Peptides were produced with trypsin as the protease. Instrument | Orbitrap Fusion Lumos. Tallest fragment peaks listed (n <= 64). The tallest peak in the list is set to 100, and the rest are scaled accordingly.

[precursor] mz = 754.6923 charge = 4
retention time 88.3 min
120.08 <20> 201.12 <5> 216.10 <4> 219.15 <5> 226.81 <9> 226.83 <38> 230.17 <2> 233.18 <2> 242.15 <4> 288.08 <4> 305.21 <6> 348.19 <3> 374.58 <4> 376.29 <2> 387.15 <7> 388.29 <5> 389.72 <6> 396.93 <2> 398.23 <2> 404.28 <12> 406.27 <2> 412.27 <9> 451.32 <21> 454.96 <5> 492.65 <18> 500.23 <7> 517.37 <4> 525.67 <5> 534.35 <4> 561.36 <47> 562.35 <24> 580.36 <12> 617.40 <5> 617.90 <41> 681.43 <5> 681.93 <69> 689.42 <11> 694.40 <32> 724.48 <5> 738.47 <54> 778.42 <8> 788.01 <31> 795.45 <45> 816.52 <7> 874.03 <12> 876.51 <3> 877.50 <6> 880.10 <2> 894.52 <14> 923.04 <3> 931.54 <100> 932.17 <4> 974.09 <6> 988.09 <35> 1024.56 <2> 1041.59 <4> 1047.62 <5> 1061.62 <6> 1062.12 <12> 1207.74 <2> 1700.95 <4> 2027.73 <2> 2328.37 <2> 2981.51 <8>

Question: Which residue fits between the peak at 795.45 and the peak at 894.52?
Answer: Taking the difference yields 99.07, in agreement with valine (V), residue mass 99.07.

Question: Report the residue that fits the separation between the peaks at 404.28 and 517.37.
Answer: The gap equals 113.09 and corresponds to leucine or isoleucine (L/I), which has a residue mass of 113.08.

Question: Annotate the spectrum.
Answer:
b12 2+: 931.54
b7 2+: 681.93
b8 2+: 738.47
b5 2+: 561.36
y4: 795.45
b6 2+: 617.90
b13 2+: 988.09
y3: 694.40
b9 2+: 788.01
y2-H2O: 562.35
y1: 451.32
F immonium: 120.08
y5: 894.52
b1: 404.28
b11 2+: 874.03
b14 2+ 13C: 1062.12
y2: 580.36
b4: 689.42
y4-NH3: 778.42
internal VGDD: 387.15
b10 2+: 816.52
b14 2+: 1061.62
cleaved tag: 305.21
y5-NH3: 877.50
y4-NH3 2+: 389.72
internal VT: 201.12
internal TN: 216.10
internal GDD: 288.08
b2: 517.37
internal IQ: 242.15
y6: 1041.59
b12-NH3 2+: 923.04
y5-H2O: 876.51
internal FVT: 348.19
y6-NH3: 1024.56
a1: 376.29
y4 2+: 398.23

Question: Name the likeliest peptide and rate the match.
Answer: [+304.2071]-VLGDK[+304.2071]IQLVGDDLFVTNT[+27.9949]K[+304.2071]
Assignment confidence: fairly confident
Also possible: -

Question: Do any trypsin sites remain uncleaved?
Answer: Yes, 1: after K5.